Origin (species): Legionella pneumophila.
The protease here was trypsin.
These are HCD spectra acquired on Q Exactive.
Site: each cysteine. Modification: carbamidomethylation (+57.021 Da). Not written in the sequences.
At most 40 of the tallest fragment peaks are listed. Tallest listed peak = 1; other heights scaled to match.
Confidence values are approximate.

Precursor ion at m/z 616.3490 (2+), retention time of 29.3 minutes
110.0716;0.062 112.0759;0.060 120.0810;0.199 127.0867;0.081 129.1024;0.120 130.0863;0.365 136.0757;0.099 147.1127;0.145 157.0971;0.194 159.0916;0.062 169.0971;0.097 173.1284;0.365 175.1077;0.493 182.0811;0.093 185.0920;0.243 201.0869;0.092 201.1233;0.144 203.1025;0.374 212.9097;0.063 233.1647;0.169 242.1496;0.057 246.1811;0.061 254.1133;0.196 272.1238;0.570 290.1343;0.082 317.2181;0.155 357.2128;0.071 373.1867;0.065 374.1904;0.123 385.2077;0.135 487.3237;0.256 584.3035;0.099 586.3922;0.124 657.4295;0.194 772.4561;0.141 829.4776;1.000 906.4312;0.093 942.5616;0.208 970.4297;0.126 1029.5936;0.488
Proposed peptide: TTSIGDAVGLAVK
Probability correct: 99%
Chemical formula: C53H94N14O19
Calculated monoisotopic mass: 1230.6820 Da
Explained intensity: 76%
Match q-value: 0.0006
Measured neutral mass: 1230.683 Da
What each peak is:
ion	m/z
y1	147.1127
y2	246.1811
y3	317.2181
y5	487.3237
y6	586.3922
y7	657.4295
y8	772.4561
y9	829.4776
y10	942.5616
y11	1029.5936
b2	203.1025
b3	290.1343
y1-H2O	129.1024
y1-NH3	130.0863
b2-H2O	185.0920
b3-H2O	272.1238
b4-H2O	385.2077
a2	175.1077
internal-VG	157.0971
internal-SI-CO	173.1284
internal-SI	201.1233
internal-GLA	242.1496